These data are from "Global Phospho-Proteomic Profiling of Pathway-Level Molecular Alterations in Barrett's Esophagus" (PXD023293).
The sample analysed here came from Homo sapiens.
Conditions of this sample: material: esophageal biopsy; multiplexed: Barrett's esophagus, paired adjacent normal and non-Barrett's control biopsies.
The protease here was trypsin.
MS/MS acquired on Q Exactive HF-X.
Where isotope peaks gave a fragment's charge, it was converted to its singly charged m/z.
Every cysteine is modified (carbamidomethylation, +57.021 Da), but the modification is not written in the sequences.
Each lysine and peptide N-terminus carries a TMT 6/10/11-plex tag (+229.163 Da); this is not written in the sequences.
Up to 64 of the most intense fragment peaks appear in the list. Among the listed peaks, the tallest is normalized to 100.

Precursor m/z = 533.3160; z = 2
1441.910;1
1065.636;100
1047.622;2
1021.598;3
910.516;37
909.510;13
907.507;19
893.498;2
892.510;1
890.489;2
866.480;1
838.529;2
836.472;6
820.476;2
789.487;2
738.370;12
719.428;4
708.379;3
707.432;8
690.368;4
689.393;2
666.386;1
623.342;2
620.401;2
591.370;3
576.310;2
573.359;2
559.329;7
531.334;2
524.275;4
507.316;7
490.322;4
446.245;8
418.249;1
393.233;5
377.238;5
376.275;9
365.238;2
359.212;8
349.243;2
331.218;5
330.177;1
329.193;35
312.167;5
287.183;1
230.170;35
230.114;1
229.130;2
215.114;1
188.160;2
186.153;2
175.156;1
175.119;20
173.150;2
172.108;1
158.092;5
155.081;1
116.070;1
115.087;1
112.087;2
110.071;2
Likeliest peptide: FITQTAR, 99%
Modified residues: only the fixed ones; Formula: C45[13C]4H81N12[15N]O13; Cleavages seen: 6 of 6; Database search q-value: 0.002; Protein: Schlafen family member 5 (SLFN5, Q08AF3); Species: Homo sapiens; Observed mass: 1064.617 Da; Order not fixed by the main ion series: none
Peak labels:
329.19  y3-H2O
230.17  whole tag
175.12  y1
158.09  y1-NH3
377.24  b1
490.32  b2
719.43  b4
591.37  b3
689.39  y6
349.24  a1
820.48  b5
229.13  y2-NH3
576.31  y5
573.36  b3-H2O
112.09  immonium R-NH3
330.18  y3-NH3